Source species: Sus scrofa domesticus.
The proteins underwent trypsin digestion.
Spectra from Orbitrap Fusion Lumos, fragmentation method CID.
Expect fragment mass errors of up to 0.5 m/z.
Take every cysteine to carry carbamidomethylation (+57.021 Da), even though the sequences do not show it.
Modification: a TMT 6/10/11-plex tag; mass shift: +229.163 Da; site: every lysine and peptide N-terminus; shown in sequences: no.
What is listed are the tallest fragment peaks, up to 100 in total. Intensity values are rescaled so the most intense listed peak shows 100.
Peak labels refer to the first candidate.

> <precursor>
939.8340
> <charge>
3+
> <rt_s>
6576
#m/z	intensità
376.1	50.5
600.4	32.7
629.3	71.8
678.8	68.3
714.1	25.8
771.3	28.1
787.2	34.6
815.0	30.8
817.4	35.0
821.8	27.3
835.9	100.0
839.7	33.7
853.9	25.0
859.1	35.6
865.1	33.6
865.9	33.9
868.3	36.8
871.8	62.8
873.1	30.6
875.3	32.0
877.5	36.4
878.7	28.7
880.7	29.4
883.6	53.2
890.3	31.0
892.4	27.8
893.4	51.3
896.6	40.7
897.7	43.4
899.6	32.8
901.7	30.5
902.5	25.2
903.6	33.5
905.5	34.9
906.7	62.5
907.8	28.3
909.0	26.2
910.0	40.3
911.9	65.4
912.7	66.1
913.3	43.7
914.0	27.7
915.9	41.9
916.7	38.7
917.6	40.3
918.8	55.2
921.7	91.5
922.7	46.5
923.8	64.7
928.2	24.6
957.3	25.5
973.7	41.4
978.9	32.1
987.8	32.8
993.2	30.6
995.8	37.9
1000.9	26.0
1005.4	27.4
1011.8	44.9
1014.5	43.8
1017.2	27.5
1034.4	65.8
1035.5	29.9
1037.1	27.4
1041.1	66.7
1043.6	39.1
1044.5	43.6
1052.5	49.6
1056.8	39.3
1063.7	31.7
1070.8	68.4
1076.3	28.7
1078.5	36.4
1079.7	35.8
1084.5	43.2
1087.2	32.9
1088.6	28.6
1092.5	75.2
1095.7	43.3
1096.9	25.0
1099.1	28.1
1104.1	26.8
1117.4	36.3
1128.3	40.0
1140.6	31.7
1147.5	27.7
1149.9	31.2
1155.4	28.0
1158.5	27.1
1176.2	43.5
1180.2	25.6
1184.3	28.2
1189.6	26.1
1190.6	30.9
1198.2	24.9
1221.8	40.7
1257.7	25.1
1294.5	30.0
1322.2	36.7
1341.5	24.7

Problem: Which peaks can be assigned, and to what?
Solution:
- 905.5: y(8)
- 1034.4: y(9) +E
- 1147.5: y(10) +I
- 771.3: b(10)^2
- 835.9: b(11)^2 +E
- 892.4: b(12)^2 +I
- 957.3: b(13)^2 +E
- 1070.8: b(15)^2 +NL
- 1099.1: b(16)^2 +G
- 1322.2: b(20)^2
- 1184.3: b(18)-H2O^2
- 1257.7: b(7) or b(19)^2
- 1035.5: y(9) iso1

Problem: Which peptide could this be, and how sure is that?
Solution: LKDEIAEVANEIENLGSTEER
Confidence: secure

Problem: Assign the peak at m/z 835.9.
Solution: That peak, m/z 835.9, is b(11)^2: the first 11 residues (LKDEIAEVANE), charge 2+.

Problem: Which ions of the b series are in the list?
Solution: b10, b11, b12, b13, b15, b16 and b20.

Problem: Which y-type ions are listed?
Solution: y8, y9 and y10.

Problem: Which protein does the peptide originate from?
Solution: Cytohesin 1 (A0A4X1ULN0), residues 56 to 76 (not unique: other genes encoding it, 2).